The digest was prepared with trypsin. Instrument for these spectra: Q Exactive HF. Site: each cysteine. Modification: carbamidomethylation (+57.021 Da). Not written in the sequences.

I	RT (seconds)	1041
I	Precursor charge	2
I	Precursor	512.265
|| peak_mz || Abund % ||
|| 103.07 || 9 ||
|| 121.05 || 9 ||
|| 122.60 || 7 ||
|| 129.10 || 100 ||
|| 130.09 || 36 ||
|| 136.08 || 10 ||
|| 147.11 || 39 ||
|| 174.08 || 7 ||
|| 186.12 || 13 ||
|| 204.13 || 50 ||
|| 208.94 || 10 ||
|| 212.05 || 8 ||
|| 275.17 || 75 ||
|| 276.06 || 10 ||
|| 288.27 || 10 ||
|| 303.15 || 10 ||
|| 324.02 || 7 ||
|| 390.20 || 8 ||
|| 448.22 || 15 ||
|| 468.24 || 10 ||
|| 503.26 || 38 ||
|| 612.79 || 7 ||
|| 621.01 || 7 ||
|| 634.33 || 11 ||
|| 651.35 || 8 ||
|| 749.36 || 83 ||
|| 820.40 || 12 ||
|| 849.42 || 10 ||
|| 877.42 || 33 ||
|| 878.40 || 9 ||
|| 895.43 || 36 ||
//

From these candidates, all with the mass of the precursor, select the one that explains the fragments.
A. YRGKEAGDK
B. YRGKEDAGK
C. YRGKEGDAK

(B)

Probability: 0.98
Peak annotations:
- y1-18, 129.10
- y1-17, 130.09
- imm(Y), 136.08
- y1, 147.11
- y2-18, 186.12
- y2, 204.13
- y3, 275.17
- b2-17, 303.15
- y4, 390.20
- p-18(2+), 503.26
- b5, 634.33
- b6, 749.36
- b7, 820.40
- a8, 849.42
- b8, 877.42